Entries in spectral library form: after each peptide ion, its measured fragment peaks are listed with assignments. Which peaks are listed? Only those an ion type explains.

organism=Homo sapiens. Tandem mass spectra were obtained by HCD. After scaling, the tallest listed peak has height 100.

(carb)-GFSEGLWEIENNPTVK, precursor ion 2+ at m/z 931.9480
521.197=100.0 <b5>
444.279=57.8 <y4>
274.100=54.4 <int SEG>
801.406=38.2 <y7>
1229.612=34.0 <y10>
914.491=34.0 <y8>
1043.531=31.6 <y9>
317.123=31.5 <b3-18>
503.187=25.6 <b5-18>
335.133=25.5 <b3>
446.165=25.1 <b4-18>
672.366=24.7 <y6>
248.102=24.4 <b2>
634.279=23.3 <b6>
147.112=20.2 <y1>
558.324=15.9 <y5>
421.170=15.1 <int FSEG>
130.086=14.0 <y1-17>
199.070=13.6 <int SE-18>
464.174=11.6 <b4>
129.102=10.0 <y1-18>
426.268=9.1 <y4-18>
820.356=8.6 <b7>
159.091=8.5 <immonium W>
246.180=8.0 <y2>
1025.517=7.1 <y9-18>
256.091=6.8 <int SEG-18>
217.079=6.7 <int SE>
1399.708=6.1 <y12>
347.225=5.2 <y3>
316.127=4.6 <int WE>
783.390=4.4 <y7-18>
307.139=4.3 <a3>
P(correct): 99%